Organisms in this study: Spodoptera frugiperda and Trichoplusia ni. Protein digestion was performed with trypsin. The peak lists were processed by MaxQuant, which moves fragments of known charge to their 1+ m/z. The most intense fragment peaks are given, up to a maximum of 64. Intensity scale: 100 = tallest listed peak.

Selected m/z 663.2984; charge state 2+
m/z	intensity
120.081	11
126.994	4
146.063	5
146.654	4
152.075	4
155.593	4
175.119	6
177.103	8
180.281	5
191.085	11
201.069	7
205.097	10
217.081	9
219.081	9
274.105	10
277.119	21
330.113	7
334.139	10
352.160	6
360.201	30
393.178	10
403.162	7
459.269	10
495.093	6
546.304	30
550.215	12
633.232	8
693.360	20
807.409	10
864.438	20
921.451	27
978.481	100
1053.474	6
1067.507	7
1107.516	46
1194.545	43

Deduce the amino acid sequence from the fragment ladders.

With m/z 663.2984 and charge 2+, the precursor has a neutral mass of 1324.582 Da.

y series read C-terminus first; origin at water plus a proton (19.018):
y1 175.119: +156.101 = R
y3 360.201: +185.082 = tentatively A + N, or G + Q, order unknown
y4 459.269: +99.068 = V
y5 546.304: +87.035 = S
y6 693.360: +147.056 = F
y7 807.409: +114.049 = N
y8 864.438: +57.029 = G
y9 921.451: +57.013 = G
y10 978.481: +57.030 = G
y11 1107.516: +129.035 = E
y12 1194.545: +87.029 = S
What is left from the last y ion to MH+: 131.04 = M

Reading the b ions from the N-terminus, with a proton (1.007) as the start:
b2 219.081: +218.074 = tentatively A + M(+15.99), or M + S, order unknown
b? 633.232: +414.151 = unidentified residues

From these steps alone: MSEGGGNFSV<gap 185.082>R.

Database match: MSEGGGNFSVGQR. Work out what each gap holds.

The gap of 185.082 is GQ, calculated 185.080.
Its calculated mass is 1324.583 Da, and the precursor gives 1324.582.

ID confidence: 0.99
Interpreted peaks:
175.119 y1
360.201 y3
459.269 y4
546.304 y5
693.360 y6
807.409 y7
864.438 y8
921.451 y9
978.481 y10
1107.516 y11
1194.545 y12
219.081 b2
633.232 b7
201.069 b2-H2O
330.113 b3-H2O
191.085 a2
217.081 internal-SE
274.105 internal-SEG
120.081 imm F